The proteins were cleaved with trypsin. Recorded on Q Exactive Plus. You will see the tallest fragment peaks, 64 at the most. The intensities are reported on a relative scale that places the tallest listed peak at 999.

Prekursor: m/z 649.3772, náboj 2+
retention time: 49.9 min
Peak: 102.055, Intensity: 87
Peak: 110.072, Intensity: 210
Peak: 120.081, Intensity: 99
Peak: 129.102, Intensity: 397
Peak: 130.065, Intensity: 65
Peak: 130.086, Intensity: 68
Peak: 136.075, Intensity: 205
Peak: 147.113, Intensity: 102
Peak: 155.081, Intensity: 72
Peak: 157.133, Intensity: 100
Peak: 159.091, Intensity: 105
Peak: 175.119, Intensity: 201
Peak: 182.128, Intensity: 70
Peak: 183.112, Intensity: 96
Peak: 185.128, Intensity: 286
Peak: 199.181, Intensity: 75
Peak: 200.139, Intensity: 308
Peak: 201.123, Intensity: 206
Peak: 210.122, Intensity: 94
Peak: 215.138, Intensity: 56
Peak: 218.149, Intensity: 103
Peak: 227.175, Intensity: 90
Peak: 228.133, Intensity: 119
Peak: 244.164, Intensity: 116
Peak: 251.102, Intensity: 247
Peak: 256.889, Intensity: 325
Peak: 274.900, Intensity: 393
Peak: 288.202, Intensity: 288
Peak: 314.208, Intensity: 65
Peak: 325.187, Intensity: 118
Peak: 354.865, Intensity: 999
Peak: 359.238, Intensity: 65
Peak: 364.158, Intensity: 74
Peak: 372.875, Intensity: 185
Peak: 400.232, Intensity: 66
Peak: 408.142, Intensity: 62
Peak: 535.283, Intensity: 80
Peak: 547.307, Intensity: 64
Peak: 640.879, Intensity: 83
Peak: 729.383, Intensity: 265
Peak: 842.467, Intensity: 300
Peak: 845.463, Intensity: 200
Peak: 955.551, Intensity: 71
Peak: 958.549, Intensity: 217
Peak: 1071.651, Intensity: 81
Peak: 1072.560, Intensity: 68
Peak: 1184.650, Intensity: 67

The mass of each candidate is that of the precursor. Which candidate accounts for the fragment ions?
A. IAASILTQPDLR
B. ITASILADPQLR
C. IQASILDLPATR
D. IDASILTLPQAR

A, which is IAASILTQPDLR. Compare the matched b and y ions: 7 for A, 4 for B, 2 for C and 2 for D.

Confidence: 99%
Peak identities: y7 842.467; y2 288.202; b2 185.128; y6 729.383; y1 175.119; b4-H2O 325.187; a2 157.133; y8 955.551; y11 1184.650; int(SIL) 314.208